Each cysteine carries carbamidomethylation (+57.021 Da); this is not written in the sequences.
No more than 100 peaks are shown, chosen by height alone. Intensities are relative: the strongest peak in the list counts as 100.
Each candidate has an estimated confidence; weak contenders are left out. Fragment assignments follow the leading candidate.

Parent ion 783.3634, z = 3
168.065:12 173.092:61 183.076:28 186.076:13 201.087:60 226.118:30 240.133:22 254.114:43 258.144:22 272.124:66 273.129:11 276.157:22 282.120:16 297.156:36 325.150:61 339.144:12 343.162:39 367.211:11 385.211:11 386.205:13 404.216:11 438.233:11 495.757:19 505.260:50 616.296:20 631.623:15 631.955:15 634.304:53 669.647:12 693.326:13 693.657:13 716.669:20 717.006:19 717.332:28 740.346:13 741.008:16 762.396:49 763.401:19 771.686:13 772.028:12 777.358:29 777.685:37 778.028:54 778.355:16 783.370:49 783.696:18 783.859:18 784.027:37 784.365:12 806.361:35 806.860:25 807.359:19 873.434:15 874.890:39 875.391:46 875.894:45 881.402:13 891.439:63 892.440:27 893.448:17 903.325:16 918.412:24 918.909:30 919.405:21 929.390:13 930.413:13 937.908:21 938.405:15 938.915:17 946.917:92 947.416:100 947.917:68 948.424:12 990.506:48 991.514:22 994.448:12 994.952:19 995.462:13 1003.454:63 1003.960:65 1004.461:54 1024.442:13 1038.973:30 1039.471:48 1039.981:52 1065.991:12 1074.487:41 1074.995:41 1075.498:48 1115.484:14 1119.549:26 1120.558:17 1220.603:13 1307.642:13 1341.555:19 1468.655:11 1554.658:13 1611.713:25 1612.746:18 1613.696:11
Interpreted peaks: 173.092 a2, 183.076 b2-H2O, 201.087 b2, 254.114 b3-H2O, 258.144 y2-H2O, 272.124 b3, 273.129 b3 iso1, 276.157 y2, 282.120 internal GSH, 325.150 b4-H2O, 343.162 b4, 386.205 y3-H2O, 404.216 y3, 438.233 b5-H2O, 495.757 y8++, 505.260 y4, 616.296 y5-H2O, 634.304 y5, 716.669 y20+++, 717.006 y20+++ iso1, 740.346 y21+++, 762.396 y6, 763.401 y6 iso1, 777.358 precursor-H2O+++, 777.685 precursor-H2O+++ iso1, 806.361 y14++, 806.860 y14++ iso1, 807.359 y14++ iso2, 873.434 y7-H2O, 874.890 y15++, 875.391 y15++ iso1, 875.894 y15++ iso2, 881.402 b10, 891.439 y7, 892.440 y7 iso1, 893.448 y7 iso2, 918.412 y16++, 918.909 y16++ iso1, 919.405 y16++ iso2, 937.908 y17-H2O++, 938.405 y17-H2O++ iso1, 938.915 y17-H2O++ iso2, 946.917 y17++, 947.416 y17++ iso1, 947.917 y17++ iso2, 948.424 y17++ iso3, 990.506 y8, 991.514 y8 iso1, 994.448 y18-H2O++, 994.952 y18-NH3++, 995.462 y18-NH3++ iso1, 1003.454 y18++, 1003.960 y18++ iso1, 1004.461 y18++ iso2, 1038.973 y19++, 1039.471 y19++ iso1, 1039.981 y19++ iso2, 1065.991 y20-NH3++, 1074.487 y20++, 1074.995 y20++ iso1, 1075.498 y20++ iso2, 1119.549 y9, 1120.558 y9 iso1, 1220.603 y10, 1307.642 y11, 1611.713 y14
Peptide call: EAAALGSHGSCSTEVEKETQEK (confidence 0.99)
Formula: C94H154N28O40S; Calculated monoisotopic mass: 2347.0598 Da; Mass error: +3.7 ppm; Matched intensity: 78%; Backbone bonds with an ion: 19 of 21; Stretches of unproven order: G9-S10, E21-K22

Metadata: organism=Zalophus californianus. Proteomics of cerebrospinal fluid from stranded California sea lions to find candidate biomarkers of domoic acid toxicosis. Animals were grouped as acute toxicosis (n=8), chronic toxicosis (n=19) or no toxicosis (n=13), with 40 post-mortem CSF samples analysed label-free. Sample details: material: cerebrospinal fluid; setting: stranded animals in rehabilitation, collected post-mortem. Digestion enzyme: trypsin. For these measurements the instrument was Orbitrap Fusion Lumos.